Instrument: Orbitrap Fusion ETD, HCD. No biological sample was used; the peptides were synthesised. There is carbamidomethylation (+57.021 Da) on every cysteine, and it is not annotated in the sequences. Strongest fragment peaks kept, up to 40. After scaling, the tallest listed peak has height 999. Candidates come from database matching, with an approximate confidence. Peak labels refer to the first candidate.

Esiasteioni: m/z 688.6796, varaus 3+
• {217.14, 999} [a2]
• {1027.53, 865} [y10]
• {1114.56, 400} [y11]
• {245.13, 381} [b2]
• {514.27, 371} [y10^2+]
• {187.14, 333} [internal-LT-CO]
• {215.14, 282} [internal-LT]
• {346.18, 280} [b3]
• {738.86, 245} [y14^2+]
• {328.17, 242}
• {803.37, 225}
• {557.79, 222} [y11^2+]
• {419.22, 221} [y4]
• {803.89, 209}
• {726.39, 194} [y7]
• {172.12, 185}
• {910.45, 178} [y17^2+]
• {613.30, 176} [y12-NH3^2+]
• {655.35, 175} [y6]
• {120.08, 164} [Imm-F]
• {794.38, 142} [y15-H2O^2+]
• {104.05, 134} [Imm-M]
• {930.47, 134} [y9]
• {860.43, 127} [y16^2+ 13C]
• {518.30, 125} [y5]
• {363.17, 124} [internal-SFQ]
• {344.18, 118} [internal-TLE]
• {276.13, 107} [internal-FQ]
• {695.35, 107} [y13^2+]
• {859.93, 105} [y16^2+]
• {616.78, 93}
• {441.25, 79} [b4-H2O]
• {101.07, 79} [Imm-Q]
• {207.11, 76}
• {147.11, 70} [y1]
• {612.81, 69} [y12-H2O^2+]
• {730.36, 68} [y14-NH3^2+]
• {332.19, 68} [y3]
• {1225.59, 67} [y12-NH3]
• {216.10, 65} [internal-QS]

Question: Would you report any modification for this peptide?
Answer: No, none to report.

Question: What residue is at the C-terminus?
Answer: Lysine, i.e. K.

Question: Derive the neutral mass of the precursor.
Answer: 2063.017 Da, obtained as 3 × (m/z − 1.00728).

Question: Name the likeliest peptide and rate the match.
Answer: MLTLESFQSPGFAHVSGQK [0.99]

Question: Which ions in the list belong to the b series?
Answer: b2 and b3.

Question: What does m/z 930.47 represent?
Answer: The annotation at m/z 930.47 is y9, which stands for the last 9 residues (GFAHVSGQK), charge 1+.